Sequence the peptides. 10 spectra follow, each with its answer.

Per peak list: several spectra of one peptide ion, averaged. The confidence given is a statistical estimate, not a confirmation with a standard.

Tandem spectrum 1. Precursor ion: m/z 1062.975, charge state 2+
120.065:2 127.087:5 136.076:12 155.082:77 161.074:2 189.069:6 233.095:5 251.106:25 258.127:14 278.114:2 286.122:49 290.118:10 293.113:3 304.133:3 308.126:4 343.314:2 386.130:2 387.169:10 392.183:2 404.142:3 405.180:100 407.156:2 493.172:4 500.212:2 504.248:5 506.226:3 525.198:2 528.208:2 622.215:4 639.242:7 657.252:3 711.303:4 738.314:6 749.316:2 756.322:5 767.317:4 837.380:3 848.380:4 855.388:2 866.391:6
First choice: SYGGYEVVGGSSDSYLVPGMT
Confidence in the match: good
Bond coverage: 9 of 20
From protein: Corneodesmosin (CDSN, Q15517)
Residues: 292-312
Taxon: Homo sapiens
Interpreted peaks: 120.07 = y(1) | 127.09 = int PG-CO | 136.08 = immonium Y | 155.08 = int PG | 161.07 = int GM-CO | 189.07 = int GM | 233.10 = b(2)-H2O | 251.11 = b(2) | 278.11 = int YGG | 286.12 = int PGM | 290.12 = y(3)-H2O | 293.11 = int YE | 308.13 = b(3) | 387.17 = y(4)-H2O | 392.18 = int YEV | 405.18 = y(4) | 407.16 = int GGYE | 500.21 = a(5) | 504.25 = y(5) | 528.21 = b(5) | 639.24 = b(6)-H2O | 657.25 = b(6) | 738.31 = b(7)-H2O | 756.32 = b(7) | 837.38 = b(8)-H2O | 855.39 = b(8)

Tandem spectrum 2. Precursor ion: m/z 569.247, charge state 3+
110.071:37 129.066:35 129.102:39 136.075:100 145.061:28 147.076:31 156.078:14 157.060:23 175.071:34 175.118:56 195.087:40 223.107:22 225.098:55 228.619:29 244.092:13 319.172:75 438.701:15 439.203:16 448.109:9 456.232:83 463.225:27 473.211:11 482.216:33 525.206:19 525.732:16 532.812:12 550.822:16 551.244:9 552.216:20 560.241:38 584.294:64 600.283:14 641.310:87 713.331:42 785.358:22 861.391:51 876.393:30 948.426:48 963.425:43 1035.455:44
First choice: HSSGSSQSSGYGQHGSR
Confidence in the match: firm
Bond coverage: 9 of 16
From protein: Filaggrin-2 (FLG2, Q5D862)
Taxon: Homo sapiens
Interpreted peaks: 110.07 = immonium H | 136.08 = immonium Y | 145.06 = int SG | 147.08 = int SS-CO | 157.06 = int SS-H2O | 175.07 = int SS | 175.12 = y(1) | 195.09 = int HG | 225.10 = b(2) | 228.62 = y(4)++ | 319.17 = y(3) | 439.20 = y(4)-NH3 | 456.23 = y(4) | 525.21 = b(6)-H2O | 584.29 = y(5) | 641.31 = y(6) | 861.39 = y(8) | 948.43 = y(9) | 1035.46 = y(10)

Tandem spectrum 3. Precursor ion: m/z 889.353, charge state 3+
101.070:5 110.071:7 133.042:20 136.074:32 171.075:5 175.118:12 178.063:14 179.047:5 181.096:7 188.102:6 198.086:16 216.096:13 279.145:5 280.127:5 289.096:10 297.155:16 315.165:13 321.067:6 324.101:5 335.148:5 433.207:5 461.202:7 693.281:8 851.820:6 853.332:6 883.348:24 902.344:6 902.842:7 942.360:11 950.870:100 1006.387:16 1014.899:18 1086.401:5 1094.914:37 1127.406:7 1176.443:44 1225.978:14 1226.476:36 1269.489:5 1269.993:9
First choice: QSVYC[+57.0215]QPTC[+57.0215]C[+57.0215]RPSC[+57.0215]GQTTC[+57.0215]C[+57.0215]R
Confidence in the match: firm
Bond coverage: 11 of 20
From protein: Keratin-associated protein 4-2 (KRTAP4-2, Q9BYR5)
Residues: 92-112
Taxon: Homo sapiens
Interpreted peaks: 101.07 = a(1) | 133.04 = immonium C(cam) | 136.07 = immonium Y | 175.12 = y(1) | 188.10 = a(2) | 198.09 = b(2)-H2O | 216.10 = b(2) | 289.10 = int C[+57.0215]Q | 297.16 = b(3)-H2O | 315.17 = b(3) | 321.07 = int C[+57.0215]C[+57.0215] | 324.10 = int YC[+57.0215] | 335.15 = y(2) | 461.20 = b(4)-NH3 | 851.82 = y(13)++ | 883.35 = prec-H2O+++ | 902.34 = y(14)++ | 902.84 = y(14)++ M+1 | 942.36 = y(15)-NH3++ | 950.87 = y(15)++ | 1006.39 = y(16)-NH3++ | 1014.90 = y(16)++ | 1094.91 = y(17)++ | 1176.44 = y(18)++ | 1225.98 = y(19)++ | 1226.48 = y(10) | 1269.49 = y(20)++ | 1269.99 = y(20)++ M+1

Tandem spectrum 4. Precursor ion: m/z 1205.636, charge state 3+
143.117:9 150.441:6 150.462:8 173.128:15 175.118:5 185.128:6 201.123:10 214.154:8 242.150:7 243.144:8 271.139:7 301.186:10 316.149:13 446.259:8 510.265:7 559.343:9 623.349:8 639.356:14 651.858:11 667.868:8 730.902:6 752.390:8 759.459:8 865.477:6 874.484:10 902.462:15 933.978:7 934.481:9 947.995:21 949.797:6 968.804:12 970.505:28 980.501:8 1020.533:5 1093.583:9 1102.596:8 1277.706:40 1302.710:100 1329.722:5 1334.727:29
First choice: AKEELARM[+15.9949]LREYQELM[+15.9949]SVKLALDIEIATYR
Confidence in the match: good
Bond coverage: 8 of 29
From protein: Keratin, type II cytoskeletal 4 (KRT4, P19013)
Residues: 411-440
Taxon: Homo sapiens
Interpreted peaks: 175.12 = y(1) | 301.19 = a(3) | 510.27 = y(4) | 623.35 = y(5) | 639.36 = y(11)++ | 752.39 = y(6) | 865.48 = y(7) | 980.50 = y(8) | 1093.58 = y(9) | 1277.71 = y(11)

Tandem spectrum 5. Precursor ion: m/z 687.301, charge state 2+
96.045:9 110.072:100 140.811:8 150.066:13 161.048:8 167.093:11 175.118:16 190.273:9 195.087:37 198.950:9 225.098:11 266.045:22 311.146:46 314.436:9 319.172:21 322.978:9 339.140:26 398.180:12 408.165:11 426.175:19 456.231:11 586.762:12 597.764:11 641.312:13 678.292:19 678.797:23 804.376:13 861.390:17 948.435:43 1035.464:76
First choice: GSGHSSGYGQHGSR
Confidence in the match: firm
Bond coverage: 9 of 13
From protein: Hornerin (HRNR, Q86YZ3)
Taxon: Homo sapiens
Interpreted peaks: 110.07 = immonium H | 167.09 = int GH-CO | 175.12 = y(1) | 195.09 = int GH | 225.10 = int HS | 311.15 = a(4) | 319.17 = y(3) | 339.14 = b(4) | 398.18 = a(5) | 408.17 = b(5)-H2O | 426.18 = b(5) | 456.23 = y(4) | 586.76 = y(11)++ | 641.31 = y(6) | 678.29 = prec-H2O++ | 678.80 = prec-NH3++ | 804.38 = y(7) | 861.39 = y(8) | 948.44 = y(9) | 1035.46 = y(10)

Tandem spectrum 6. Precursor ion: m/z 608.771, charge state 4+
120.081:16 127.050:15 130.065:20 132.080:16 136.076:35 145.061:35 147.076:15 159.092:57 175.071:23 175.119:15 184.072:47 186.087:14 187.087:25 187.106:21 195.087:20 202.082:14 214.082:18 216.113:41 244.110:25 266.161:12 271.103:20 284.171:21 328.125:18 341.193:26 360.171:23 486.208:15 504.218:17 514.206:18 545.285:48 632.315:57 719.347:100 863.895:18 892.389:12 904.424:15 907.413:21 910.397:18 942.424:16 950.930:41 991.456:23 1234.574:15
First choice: GSGSGWSSSNGPHGSVSGQSSGFGHK
Confidence in the match: firm
Bond coverage: 13 of 25
From protein: Hornerin (HRNR, Q86YZ3)
Residues: 679-704
Taxon: Homo sapiens
Interpreted peaks: 120.08 = immonium F | 127.05 = b(2)-H2O | 145.06 = b(2) | 147.08 = int SS-CO | 159.09 = immonium W | 175.07 = int SS | 184.07 = b(3)-H2O | 186.09 = int GQ | 187.11 = int SV | 195.09 = int HG | 202.08 = b(3) | 216.11 = int GW-CO | 244.11 = int GW | 266.16 = y(2)-H2O | 271.10 = b(4)-H2O | 284.17 = y(2) | 328.13 = b(5)-H2O | 341.19 = y(3) | 514.21 = b(6)-H2O | 545.29 = y(5) | 632.32 = y(6) | 719.35 = y(7) | 863.90 = y(18)++ | 904.42 = y(9) | 907.41 = y(19)++ | 942.42 = y(20)-NH3++ | 950.93 = y(20)++ | 991.46 = y(10) | 1234.57 = y(13)

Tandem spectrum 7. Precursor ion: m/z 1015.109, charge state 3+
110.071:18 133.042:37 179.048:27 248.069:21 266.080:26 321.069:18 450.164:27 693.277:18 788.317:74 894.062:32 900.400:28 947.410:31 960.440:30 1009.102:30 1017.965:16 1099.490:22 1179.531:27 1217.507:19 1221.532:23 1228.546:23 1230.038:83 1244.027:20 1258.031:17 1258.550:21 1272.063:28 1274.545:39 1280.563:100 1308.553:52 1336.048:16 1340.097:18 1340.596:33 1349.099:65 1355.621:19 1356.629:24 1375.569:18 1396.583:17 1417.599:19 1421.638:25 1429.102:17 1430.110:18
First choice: VSC[+57.0215]HTTC[+57.0215]YRPTC[+57.0215]VISTC[+57.0215]PRPLC[+57.0215]C[+57.0215]AS
Confidence in the match: firm
Bond coverage: 11 of 24
Interpreted peaks: 110.07 = immonium H | 133.04 = immonium C(cam) | 248.07 = int SC[+57.0215] | 321.07 = int C[+57.0215]C[+57.0215] | 960.44 = y(8) | 1009.10 = prec-H2O+++ | 1017.97 = y(17)++ | 1099.49 = y(18)++ | 1179.53 = y(19)++ | 1221.53 = y(10) | 1230.04 = y(20)++ | 1272.06 = y(21)-NH3++ | 1280.56 = y(21)++ | 1308.55 = y(11) | 1340.10 = y(22)-H2O++ | 1340.60 = y(22)-NH3++ | 1349.10 = y(22)++ | 1421.64 = y(12) | 1429.10 = y(23)++

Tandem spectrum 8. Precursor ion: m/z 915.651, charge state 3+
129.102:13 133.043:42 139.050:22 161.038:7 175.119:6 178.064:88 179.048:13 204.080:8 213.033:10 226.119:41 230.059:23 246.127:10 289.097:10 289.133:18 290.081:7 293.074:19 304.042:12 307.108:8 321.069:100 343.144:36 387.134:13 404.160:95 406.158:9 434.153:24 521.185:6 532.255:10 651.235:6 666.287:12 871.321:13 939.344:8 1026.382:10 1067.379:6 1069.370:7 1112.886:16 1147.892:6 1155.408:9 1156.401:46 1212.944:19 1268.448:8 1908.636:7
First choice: C[+57.0215]C[+57.0215]ISSC[+57.0215]C[+57.0215]RPSC[+57.0215]C[+57.0215]MSSC[+57.0215]C[+57.0215]KPQC[+57.0215]
Confidence in the match: firm
Bond coverage: 10 of 20
From protein: Keratin-associated protein 4-7 (KRTAP4-7, Q9BYR0)
Residues: 79-99
Taxon: Homo sapiens
Interpreted peaks: 133.04 = a(1) | 161.04 = y(1)-H2O | 179.05 = y(1) | 226.12 = int PQ | 289.10 = y(2)-H2O | 289.13 = int C[+57.0215]K | 290.08 = y(2)-NH3 | 293.07 = a(2) | 307.11 = y(2) | 321.07 = b(2) | 387.13 = y(3)-NH3 | 404.16 = y(3) | 406.16 = a(3) | 434.15 = b(3) | 521.19 = b(4) | 532.26 = y(4) | 939.34 = y(7) | 1026.38 = y(8) | 1069.37 = y(16)++ | 1112.89 = y(17)++ | 1147.89 = y(18)-NH3++ | 1156.40 = y(18)++ | 1212.94 = y(19)++

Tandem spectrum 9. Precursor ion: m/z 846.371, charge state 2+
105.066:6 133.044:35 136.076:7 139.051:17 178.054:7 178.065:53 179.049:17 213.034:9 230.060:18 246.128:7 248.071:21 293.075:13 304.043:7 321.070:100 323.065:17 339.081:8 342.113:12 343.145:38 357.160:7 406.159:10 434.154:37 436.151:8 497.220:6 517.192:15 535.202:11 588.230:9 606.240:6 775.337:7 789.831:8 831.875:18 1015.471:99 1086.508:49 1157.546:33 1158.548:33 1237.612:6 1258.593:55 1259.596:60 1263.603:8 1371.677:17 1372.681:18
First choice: C[+57.0215]C[+57.0215]ITAAPYRGISC[+57.0215]Y
Confidence in the match: firm
Bond coverage: 7 of 13
Interpreted peaks: 133.04 = a(1) | 136.08 = immonium Y | 230.06 = int SC[+57.0215]-H2O | 248.07 = int SC[+57.0215] | 293.08 = a(2) | 321.07 = b(2) | 342.11 = y(2) | 406.16 = a(3) | 434.15 = b(3) | 517.19 = b(4)-H2O | 535.20 = b(4) | 588.23 = b(5)-H2O | 606.24 = b(5) | 1015.47 = y(8) | 1086.51 = y(9) | 1157.55 = y(10) | 1158.55 = y(10) M+1 | 1258.59 = y(11) | 1259.60 = y(11) M+1 | 1263.60 = b(11) | 1371.68 = y(12) | 1372.68 = y(12) M+1

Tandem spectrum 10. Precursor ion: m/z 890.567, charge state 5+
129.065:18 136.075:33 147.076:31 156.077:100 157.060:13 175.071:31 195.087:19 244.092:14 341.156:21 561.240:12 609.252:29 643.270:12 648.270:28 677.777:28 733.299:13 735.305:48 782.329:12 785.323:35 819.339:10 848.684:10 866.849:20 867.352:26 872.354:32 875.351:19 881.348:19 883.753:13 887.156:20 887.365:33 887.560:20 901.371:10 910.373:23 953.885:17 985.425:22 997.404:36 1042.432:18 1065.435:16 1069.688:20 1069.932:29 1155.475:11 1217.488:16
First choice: SSSSGQHGSGLGESSGFGHHESSSGQSSSYSQHGSGSGHSSGYGQH
Confidence in the match: good
Bond coverage: 16 of 45
From protein: Hornerin (HRNR, Q86YZ3)
Taxon: Homo sapiens
Interpreted peaks: 136.08 = immonium Y | 147.08 = a(2) | 156.08 = y(1) | 157.06 = b(2)-H2O | 175.07 = b(2) | 195.09 = int HG | 244.09 = b(3)-H2O | 341.16 = y(3) | 561.24 = y(5) | 609.25 = y(13)++ | 648.27 = y(6) | 677.78 = y(14)++ | 733.30 = y(15)-NH3++ | 735.31 = y(7) | 785.32 = y(16)++ | 819.34 = b(26)+++ | 866.85 = y(17)++ | 867.35 = y(17)++ M+1 | 872.35 = b(10) | 887.16 = prec-NH3^5 | 887.37 = prec-NH3^5 M+1 | 887.56 = prec-NH3^5 M+2 | 901.37 = y(18)-H2O++ | 910.37 = y(18)++ | 953.89 = y(19)++ | 985.43 = b(11) | 997.40 = y(20)++ | 1042.43 = b(12) | 1155.48 = y(35)+++ | 1217.49 = y(13)

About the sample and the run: Organism of origin: Homo sapiens. The spectra were recorded with HCD fragmentation.